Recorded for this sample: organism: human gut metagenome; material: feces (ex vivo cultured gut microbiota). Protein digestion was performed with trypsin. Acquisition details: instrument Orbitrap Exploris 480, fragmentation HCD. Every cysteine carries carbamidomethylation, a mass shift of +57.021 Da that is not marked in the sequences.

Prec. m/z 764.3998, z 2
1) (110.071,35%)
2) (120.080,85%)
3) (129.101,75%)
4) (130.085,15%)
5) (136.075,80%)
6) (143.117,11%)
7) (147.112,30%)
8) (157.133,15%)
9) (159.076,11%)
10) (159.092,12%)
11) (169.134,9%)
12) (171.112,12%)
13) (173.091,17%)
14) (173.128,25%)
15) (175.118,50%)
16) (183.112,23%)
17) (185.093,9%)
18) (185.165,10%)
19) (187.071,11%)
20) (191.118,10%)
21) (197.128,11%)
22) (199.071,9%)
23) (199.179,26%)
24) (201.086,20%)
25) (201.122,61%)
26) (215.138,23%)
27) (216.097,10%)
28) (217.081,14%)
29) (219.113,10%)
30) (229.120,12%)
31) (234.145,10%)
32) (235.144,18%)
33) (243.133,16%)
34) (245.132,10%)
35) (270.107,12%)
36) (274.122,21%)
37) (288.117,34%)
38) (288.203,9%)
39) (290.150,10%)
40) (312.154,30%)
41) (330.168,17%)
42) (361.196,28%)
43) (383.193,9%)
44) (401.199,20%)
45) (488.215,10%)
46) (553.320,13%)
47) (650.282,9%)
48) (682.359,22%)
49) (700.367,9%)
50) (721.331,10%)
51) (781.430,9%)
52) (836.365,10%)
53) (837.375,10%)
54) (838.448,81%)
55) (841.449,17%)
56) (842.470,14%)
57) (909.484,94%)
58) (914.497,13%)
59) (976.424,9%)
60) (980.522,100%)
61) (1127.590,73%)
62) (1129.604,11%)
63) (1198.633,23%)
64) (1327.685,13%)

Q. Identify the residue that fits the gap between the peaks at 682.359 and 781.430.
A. The separation is 99.071, consistent with valine (V) at residue mass 99.068.

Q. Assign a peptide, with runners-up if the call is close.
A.
1) LSEAFAAGVEQHLR, probability 99%

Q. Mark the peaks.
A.
immonium H: 110.071
immonium F: 120.080
EA-CO internal: 173.091
a2: 173.128
y1: 175.118
b2-H2O: 183.112
AF-CO internal: 191.118
SE-H2O internal: 199.071
EA internal: 201.086
b2: 201.122
SE internal: 217.081
AF internal: 219.113
SEA-H2O internal: 270.107
SEA internal: 288.117
y2: 288.203
AFA internal: 290.150
b3-H2O: 312.154
b3: 330.168
b4-H2O: 383.193
b4: 401.199
y4: 553.320
y5: 682.359
y6: 781.430
y7: 838.448
y8: 909.484
y9: 980.522
y10: 1127.590
y11: 1198.633
y12: 1327.685

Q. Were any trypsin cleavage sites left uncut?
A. The peptide contains none.

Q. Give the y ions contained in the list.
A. y1, y2, y4, y5, y6, y7, y8, y9, y10, y11 and y12.

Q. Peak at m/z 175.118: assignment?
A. The peak at m/z 175.118 is the ion y1, which here means the last residue (R), charge 1+.

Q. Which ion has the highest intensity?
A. The ion y9 gives the peak at m/z 980.522; it corresponds to the last 9 residues (AAGVEQHLR), charge 1+.